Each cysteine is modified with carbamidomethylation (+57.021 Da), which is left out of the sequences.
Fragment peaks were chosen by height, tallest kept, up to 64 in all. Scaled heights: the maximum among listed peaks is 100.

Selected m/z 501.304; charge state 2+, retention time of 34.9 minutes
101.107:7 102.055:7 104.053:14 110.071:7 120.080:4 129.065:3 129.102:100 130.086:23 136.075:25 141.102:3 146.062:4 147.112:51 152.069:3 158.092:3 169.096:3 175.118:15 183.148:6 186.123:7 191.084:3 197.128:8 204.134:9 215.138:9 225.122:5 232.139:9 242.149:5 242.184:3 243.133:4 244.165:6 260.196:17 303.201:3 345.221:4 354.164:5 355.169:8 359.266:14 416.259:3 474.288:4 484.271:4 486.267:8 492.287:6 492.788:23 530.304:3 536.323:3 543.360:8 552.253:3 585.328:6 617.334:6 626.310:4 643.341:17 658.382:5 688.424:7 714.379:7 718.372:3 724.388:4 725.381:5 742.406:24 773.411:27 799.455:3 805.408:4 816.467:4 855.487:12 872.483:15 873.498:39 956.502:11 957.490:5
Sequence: KGQTLDVLK
Probability correct: 99%
Mods: none | Elemental formula: C44H80N12O14 | Protein match: Phospholipase A-2-activating protein (AXG93_1587s1290, A0A176WP14) | Protein's organism: Marchantia polymorpha | Neutral mass: 1000.593 Da
Marked peaks: 101.107: a1; 129.102: y1-H2O; 130.086: y1-NH3; 147.112: y1; 169.096: b2-NH3; 186.123: b2; 242.184: y2-H2O; 260.196: y2; 359.266: y3; 474.288: y4; 492.788: precursor-NH3²⁺; 626.310: b6-NH3; 643.341: b6; 688.424: y6; 724.388: b7-H2O; 725.381: b7-NH3; 742.406: b7; 799.455: y7-NH3; 816.467: y7; 855.487: b8; 873.498: y8

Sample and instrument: Organism of origin: Marchantia polymorpha. Digestion protease: trypsin. For these measurements the instrument was Q Exactive Plus and fragmentation was done by HCD.